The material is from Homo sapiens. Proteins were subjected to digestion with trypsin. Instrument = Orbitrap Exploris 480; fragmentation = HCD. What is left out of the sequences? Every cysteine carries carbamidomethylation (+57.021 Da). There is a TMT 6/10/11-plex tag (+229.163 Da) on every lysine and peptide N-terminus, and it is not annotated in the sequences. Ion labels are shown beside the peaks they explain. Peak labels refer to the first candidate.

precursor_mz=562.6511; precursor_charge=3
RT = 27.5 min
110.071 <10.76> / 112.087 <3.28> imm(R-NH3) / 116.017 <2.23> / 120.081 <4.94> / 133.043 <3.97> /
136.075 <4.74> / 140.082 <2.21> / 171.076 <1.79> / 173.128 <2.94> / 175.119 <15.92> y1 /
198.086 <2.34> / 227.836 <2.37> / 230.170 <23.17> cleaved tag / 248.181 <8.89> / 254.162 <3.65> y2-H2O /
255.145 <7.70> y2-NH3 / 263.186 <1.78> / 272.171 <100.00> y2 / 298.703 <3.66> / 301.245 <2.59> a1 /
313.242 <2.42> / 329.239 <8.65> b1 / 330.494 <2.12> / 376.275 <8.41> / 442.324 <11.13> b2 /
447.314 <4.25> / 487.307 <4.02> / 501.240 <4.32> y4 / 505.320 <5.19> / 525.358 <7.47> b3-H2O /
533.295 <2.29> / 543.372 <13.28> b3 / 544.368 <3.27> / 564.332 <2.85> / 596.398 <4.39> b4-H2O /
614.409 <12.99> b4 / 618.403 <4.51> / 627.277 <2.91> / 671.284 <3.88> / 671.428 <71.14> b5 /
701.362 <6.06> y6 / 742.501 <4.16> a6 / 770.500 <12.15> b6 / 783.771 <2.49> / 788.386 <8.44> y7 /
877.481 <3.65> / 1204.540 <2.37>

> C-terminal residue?
The residue is arginine (R).

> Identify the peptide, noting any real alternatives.
VLTAGVQSSLNDPR
Estimated probability: 0.99